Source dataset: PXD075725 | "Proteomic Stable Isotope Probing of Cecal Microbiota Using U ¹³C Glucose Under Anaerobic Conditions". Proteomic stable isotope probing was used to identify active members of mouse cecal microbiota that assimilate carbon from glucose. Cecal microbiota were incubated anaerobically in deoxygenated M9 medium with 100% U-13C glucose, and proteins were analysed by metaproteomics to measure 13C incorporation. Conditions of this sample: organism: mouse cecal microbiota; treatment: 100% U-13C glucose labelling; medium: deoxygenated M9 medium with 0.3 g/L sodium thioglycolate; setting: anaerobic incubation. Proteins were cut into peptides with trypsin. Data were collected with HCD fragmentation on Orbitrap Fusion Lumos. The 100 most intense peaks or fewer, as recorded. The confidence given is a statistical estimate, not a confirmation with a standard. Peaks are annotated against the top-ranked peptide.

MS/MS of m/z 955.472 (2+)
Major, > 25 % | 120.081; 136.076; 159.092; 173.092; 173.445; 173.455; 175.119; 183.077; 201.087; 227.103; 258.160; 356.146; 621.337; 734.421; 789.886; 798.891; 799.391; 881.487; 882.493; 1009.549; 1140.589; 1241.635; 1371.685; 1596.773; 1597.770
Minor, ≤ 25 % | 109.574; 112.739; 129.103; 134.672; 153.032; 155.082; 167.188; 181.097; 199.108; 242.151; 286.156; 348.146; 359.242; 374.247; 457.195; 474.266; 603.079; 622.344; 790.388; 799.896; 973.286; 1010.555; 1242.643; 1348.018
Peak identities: y1 (175.119); y3 (359.242); y4 (474.266); y5 (621.337); y6 (734.421); y7 (881.487); y8 (1009.549); y9 (1140.589); y10 (1241.635); y13 (1596.773); y13(2+) (798.891); b2 (201.087); y13-18(2+) (789.886); b2-18 (183.077); a2 (173.092); internal-PE-28 (199.108); internal-PE (227.103); internal-PEE (356.146); internal-PEET (457.195); immonium F (120.081); y5 iso1 (622.344); y13-18(2+) iso1 (790.388); y13(2+) iso1 (799.391); y13(2+) iso2 (799.896); y7 iso1 (882.493); y8 iso1 (1010.555); y10 iso1 (1242.643); y13 iso1 (1597.770)
Putative peptide: EAIPEETMQFIFDAIR
ID confidence: very high
Not ruled out: none close
Modified residues: none; Theoretical neutral mass: 1908.9292 Da; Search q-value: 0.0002; Order taken from the database: E1-A2, P4-E6, A14-I15